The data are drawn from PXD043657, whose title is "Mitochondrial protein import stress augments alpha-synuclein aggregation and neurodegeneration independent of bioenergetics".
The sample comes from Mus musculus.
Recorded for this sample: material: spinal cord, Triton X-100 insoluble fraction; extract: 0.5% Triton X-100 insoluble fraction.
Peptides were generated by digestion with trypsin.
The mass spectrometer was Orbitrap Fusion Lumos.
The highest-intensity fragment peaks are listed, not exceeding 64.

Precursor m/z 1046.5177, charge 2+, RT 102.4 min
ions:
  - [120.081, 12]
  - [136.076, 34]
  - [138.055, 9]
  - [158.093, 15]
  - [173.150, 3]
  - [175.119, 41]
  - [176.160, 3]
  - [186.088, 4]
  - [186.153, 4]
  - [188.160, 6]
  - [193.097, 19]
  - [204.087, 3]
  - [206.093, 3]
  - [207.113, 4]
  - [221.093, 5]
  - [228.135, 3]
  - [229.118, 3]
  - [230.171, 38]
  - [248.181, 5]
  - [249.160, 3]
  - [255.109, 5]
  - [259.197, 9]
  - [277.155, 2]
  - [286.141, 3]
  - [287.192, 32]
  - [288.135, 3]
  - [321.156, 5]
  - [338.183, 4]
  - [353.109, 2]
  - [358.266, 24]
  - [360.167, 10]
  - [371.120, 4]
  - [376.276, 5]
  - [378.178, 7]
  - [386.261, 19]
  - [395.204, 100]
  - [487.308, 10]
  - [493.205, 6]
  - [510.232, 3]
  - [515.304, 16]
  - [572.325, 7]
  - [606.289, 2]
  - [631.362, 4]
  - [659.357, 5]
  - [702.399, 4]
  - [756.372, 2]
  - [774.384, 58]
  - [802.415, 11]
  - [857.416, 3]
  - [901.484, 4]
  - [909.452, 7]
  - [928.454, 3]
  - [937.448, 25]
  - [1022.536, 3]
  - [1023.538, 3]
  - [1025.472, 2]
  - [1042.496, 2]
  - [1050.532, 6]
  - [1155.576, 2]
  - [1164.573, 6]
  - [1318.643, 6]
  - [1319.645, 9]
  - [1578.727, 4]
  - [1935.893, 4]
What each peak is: y1 (175.119), y2 (338.183), y3 (395.204), y4 (510.232), y7 (857.416), y8 (928.454), y9 (1042.496), y10 (1155.576), y11 (1318.643), b1 (287.192), b2 (386.261), b3 (515.304), b4 (572.325), b5 (659.357), b6 (774.384), b7 (937.448), b8 (1050.532), b9 (1164.573), y1-NH3 (158.093), y2-NH3 (321.156), y3-NH3 (378.178), y4-NH3 (493.205), y5-NH3 (606.289), y9-NH3 (1025.472), b6-H2O (756.372), a1 (259.197), a2 (358.266), a3 (487.308), a5 (631.362), a7 (909.452), a8 (1022.536), internal-NA (186.088), internal-GY-CO (193.097), internal-GY (221.093), internal-IN (228.135), internal-VE (229.118), internal-YI-CO (249.160), internal-YI (277.155), internal-VEG (286.141), imm(F) (120.081), imm(Y) (136.076), intact tag (230.171), a8 isotope (1023.538), y11 isotope (1319.645)
Interpretation: [+229.1629]-GVEGSDYINASFIDGYR
ID confidence: weak, 50%
Not ruled out: [+229.1629]-GVEGSDYINASFLDGYR (weak, 50%)
Observed mass: 2091.021 Da